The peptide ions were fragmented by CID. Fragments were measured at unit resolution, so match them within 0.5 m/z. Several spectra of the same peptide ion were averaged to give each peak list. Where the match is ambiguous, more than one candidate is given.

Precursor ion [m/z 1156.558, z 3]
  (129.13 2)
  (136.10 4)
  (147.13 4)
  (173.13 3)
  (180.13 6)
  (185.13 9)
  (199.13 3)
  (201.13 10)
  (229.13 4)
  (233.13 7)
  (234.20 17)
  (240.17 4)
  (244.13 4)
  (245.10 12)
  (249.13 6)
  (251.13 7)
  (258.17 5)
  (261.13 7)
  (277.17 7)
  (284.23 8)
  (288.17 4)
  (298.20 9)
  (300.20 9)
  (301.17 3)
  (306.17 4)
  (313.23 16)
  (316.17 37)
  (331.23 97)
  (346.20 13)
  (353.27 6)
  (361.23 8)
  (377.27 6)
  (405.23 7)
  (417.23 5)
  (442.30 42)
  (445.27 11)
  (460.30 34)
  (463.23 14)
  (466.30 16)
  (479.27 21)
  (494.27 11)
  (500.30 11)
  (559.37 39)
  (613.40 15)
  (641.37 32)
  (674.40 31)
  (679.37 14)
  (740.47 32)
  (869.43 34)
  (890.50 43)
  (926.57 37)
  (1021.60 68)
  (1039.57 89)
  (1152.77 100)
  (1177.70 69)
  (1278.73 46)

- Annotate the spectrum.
  129.13 = y1-18, 136.10 = Y immonium, 147.13 = y1, 234.20 = y2, 313.23 = y3-18, 331.23 = y3, 442.30 = y4-18, 460.30 = y4, 466.30 = a4, 494.27 = b4, 559.37 = y5, 613.40 = a5, 641.37 = b5, 674.40 = y6, 740.47 = b6, 869.43 = b7, 890.50 = y8, 926.57 = b8, 1021.60 = y9, 1039.57 = b9, 1152.77 = b10, 1177.70 = y11, 1278.73 = y12

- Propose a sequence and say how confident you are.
  LENHFVEGLLYSLDEAVIM(+15.99)TGVMTDDVEPSK
Reliability: 0.99
Close rivals: none found

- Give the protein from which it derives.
  Delta(24)-sterol reductase (Dhcr24, Q5BQE6), residues 262 to 292.

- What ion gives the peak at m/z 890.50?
  Peak m/z 890.50 -> y8: the last 8 residues (TDDVEPSK), charge 1+.

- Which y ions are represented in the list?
  y1, y2, y3, y4, y5, y6, y8, y9, y11 and y12.